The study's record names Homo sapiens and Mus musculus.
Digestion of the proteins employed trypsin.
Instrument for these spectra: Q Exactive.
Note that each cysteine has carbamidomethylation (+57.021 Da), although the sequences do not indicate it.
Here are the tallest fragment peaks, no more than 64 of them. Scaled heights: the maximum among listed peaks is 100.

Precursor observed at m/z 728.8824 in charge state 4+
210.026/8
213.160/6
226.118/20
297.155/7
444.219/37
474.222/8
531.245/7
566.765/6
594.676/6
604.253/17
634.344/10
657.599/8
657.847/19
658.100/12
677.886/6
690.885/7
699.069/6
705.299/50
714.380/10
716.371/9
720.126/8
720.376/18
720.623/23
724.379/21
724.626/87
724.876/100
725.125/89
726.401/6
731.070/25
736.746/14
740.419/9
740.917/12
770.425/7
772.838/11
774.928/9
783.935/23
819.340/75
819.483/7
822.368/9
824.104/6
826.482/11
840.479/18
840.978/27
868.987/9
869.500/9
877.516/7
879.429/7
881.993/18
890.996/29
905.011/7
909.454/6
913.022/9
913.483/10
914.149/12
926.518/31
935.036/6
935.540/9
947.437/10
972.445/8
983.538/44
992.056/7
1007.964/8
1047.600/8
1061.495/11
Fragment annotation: 213.160 is internal VL, 444.219 is y(4), 474.222 is y(8)++, 531.245 is y(9)++, 566.765 is y(10)++, 604.253 is y(5), 634.344 is b(12)++, 657.599 is y(24)++++, 657.847 is y(24)++++ iso1, 658.100 is y(24)++++ iso2, 690.885 is b(13)++, 705.299 is y(6), 724.379 is precursor-H2O++++, 724.626 is precursor-NH3++++, 724.876 is precursor-NH3++++ iso1, 725.125 is precursor-NH3++++ iso2, 736.746 is b(21)+++, 740.419 is b(14)++, 740.917 is b(14)++ iso1, 770.425 is b(22)+++, 774.928 is b(15)-H2O++, 783.935 is b(15)++, 819.340 is y(7), 840.479 is b(16)++, 840.978 is b(16)++ iso1, 879.429 is y(16)-NH3++, 881.993 is b(17)-H2O++, 890.996 is b(17)++, 909.454 is b(9)-NH3, 913.483 is b(26)+++, 926.518 is b(18)++, 947.437 is y(8), 983.538 is b(19)++, 1047.600 is b(20)++, 1061.495 is y(9)
Possible sequences:
  GLDGARAERVLELVSITANKNTCPGDR (near certain)
Elemental formula: C120H206N40O42S | Calculated mass: 2911.4934 Da | Precursor error: +2.4 ppm | Intensity explained: 75% | Cleavages seen: 14 of 26